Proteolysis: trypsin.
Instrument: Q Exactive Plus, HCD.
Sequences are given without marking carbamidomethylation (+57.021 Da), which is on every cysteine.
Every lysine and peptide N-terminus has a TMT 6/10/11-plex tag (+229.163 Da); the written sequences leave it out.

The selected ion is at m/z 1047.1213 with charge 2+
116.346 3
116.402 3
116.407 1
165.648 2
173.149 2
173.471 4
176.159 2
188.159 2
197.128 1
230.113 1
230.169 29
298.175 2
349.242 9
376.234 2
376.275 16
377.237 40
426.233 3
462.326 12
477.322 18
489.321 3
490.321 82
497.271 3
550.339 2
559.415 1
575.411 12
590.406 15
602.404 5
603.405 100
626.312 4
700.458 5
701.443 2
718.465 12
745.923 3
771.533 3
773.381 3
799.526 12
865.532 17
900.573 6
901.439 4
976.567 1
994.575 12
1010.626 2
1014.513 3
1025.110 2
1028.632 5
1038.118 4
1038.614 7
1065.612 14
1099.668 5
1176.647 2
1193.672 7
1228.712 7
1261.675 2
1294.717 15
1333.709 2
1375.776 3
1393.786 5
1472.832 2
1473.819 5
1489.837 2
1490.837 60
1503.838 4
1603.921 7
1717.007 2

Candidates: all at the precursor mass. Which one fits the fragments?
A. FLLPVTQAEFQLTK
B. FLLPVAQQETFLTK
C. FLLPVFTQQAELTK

Choose A, FLLPVTQAEFQLTK. Matches (b and y ions) = 25 for A, 15 for B and 15 for C.

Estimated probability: 0.99
Annotated peaks: 197.128 internal-PV, 230.113 internal-TQ, 230.169 intact tag, 298.175 internal-PVT, 349.242 a_1, 376.275 y_1, 377.237 b_1, 426.233 internal-PVTQ, 462.326 a_2, 477.322 y_2, 490.321 b_2, 497.271 internal-PVTQA, 575.411 a_3, 590.406 y_3, 603.405 b_3, 626.312 internal-PVTQAE, 700.458 b_4, 701.443 y_4-NH3, 718.465 y_4, 745.923 y_11++, 771.533 a_5, 799.526 b_5, 865.532 y_5, 900.573 b_6, 976.567 y_6-H2O, 994.575 y_6, 1010.626 b_7-H2O, 1028.632 b_7, 1038.118 precursor-H2O++, 1038.614 precursor-NH3++, 1065.612 y_7, 1099.668 b_8, 1176.647 y_8-NH3, 1193.672 y_8, 1228.712 b_9, 1294.717 y_9, 1375.776 b_10, 1393.786 y_10, 1472.832 y_11-H2O, 1473.819 y_11-NH3, 1490.837 y_11, 1503.838 b_11, 1603.921 y_12, 1717.007 y_13